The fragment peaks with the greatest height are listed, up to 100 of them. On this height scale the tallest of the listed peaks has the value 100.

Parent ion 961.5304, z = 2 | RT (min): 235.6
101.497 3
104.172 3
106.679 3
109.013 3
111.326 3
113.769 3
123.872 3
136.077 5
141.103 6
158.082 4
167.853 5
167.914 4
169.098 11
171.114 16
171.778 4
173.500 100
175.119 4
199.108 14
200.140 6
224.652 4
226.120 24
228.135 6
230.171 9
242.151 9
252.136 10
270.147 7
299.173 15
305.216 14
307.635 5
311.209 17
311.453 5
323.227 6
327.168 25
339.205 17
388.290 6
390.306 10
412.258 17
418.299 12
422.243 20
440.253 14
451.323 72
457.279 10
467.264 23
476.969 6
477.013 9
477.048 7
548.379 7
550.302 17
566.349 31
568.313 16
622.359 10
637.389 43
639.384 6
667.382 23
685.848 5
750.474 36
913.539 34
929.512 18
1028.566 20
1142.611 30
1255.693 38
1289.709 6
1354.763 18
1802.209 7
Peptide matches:
* TPAGLQVLNDYLADK[TMTpro] (0.99)
Mods: a TMTpro tag on K15
Monoisotopic mass: 1921.0481 Da
Share of listed intensity explained: 68%
Bond coverage: 13 of 14
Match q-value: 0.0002
Fragment assignments: 136.077 immonium Y | 141.103 internal PA-CO | 169.098 internal PA | 171.114 a2+ | 199.108 b2+ | 200.140 internal QV-CO | 226.120 internal PAG | 228.135 internal QV | 242.151 a3+ | 252.136 b3-H2O+ | 270.147 b3+ | 299.173 a4+ | 305.216 intact tag | 327.168 b4+ | 339.205 internal PAGL | 412.258 a5+ | 422.243 b5-H2O+ | 440.253 b5+ | 451.323 y1+ | 467.264 internal PAGLQ | 550.302 b6-H2O+ | 566.349 y2+ | 568.313 b6+ | 637.389 y3+ | 639.384 a7+ | 667.382 b7+ | 750.474 y4+ | 913.539 y5+ | 1028.566 y6+ | 1142.611 y7+ | 1255.693 y8+ | 1354.763 y9+

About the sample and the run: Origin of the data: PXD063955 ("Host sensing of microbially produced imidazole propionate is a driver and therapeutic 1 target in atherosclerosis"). Species of origin: Mus musculus. For digestion, trypsin was used. Fragmentation by HCD; spectra measured on Orbitrap Fusion.